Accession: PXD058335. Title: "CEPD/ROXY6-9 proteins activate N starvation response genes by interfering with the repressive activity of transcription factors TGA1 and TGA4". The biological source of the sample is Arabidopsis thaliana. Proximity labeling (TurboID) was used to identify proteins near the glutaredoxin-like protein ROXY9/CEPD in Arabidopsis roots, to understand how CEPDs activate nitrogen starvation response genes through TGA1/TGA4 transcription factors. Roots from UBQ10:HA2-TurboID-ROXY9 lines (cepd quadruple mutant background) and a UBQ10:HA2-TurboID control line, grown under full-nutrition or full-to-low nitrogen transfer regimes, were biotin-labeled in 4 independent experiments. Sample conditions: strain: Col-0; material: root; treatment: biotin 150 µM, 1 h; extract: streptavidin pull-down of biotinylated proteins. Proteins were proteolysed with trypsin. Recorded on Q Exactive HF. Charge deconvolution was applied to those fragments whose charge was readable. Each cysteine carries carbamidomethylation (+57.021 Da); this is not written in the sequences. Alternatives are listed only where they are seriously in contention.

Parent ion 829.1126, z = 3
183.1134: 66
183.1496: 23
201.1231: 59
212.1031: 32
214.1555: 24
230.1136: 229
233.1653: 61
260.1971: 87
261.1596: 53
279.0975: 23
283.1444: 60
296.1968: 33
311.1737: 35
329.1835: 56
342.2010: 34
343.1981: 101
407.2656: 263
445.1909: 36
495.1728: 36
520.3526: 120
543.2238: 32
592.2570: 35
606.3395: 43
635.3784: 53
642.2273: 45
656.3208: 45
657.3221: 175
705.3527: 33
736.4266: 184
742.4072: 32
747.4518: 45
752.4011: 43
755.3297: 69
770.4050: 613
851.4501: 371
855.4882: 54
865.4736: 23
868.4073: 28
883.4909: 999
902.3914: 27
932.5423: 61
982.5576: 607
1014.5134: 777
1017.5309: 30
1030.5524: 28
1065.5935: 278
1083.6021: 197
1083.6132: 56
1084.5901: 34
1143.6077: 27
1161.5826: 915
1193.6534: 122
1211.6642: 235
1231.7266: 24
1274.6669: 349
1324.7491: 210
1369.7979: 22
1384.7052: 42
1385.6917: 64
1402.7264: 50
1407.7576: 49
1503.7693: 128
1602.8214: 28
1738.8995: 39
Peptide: KVDAGADLIVTQLFYDTDIFLK - firm, 99%
Mods: none | Calculated mass: 2484.3152 Da | Mass error: +0.3 ppm | Backbone bonds with an ion: 15 of 21 | Residues the ladder does not order: K1-D3, A4-D7, L21-K22
Fragment assignments:
int. VT-H2O: 183.11
int. VT: 201.12
int. TQ-H2O: 212.10
int. TQ: 230.11
int. LF-CO: 233.17
y2: 260.20
int. LF: 261.16
int. YD: 279.10
int. VTQ-H2O: 311.17
int. VTQ: 329.18
int. DLI: 342.20
b3: 343.20
y3: 407.27
int. DTDI: 445.19
int. YDTD: 495.17
y4: 520.35
b12++: 606.34
y5: 635.38
b7: 657.32
y6: 736.43
a8: 742.41
b8: 770.41
y7: 851.45
a9: 855.49
b9-H2O: 865.47
b9: 883.49
b10: 982.56
y8: 1014.51
b11-H2O: 1065.59
b11: 1083.60
y9: 1161.58
b12-H2O: 1193.65
b12: 1211.66
y10: 1274.67
b13: 1324.75
y11-H2O: 1384.71
y11-NH3: 1385.69
y11: 1402.73
y12: 1503.77